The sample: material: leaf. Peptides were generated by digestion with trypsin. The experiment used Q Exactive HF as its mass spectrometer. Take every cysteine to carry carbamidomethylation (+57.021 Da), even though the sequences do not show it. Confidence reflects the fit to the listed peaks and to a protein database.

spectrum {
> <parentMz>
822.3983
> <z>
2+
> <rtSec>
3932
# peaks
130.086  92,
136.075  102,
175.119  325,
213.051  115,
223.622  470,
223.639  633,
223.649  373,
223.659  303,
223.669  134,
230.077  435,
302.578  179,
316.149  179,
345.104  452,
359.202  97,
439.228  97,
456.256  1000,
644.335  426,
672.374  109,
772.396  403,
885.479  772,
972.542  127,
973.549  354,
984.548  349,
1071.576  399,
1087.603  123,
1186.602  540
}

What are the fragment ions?
175.119 [y1] | 213.051 [b2-NH3] | 230.077 [b2] | 316.149 [internal-LDS] | 345.104 [b3] | 359.202 [y3] | 439.228 [y4-NH3] | 456.256 [y4] | 644.335 [y6] | 772.396 [y7] | 885.479 [y8] | 984.548 [y9] | 1071.576 [y10] | 1186.602 [y11]

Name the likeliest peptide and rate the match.
NDDLDSVLQSTPPSR
ID confidence: 0.99
Other candidates: nothing close

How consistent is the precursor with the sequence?
Expected m/z 822.3972; deviation +1.3 ppm.

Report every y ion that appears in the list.
y1, y3, y4, y6, y7, y8, y9, y10 and y11.

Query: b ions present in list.
b2 and b3.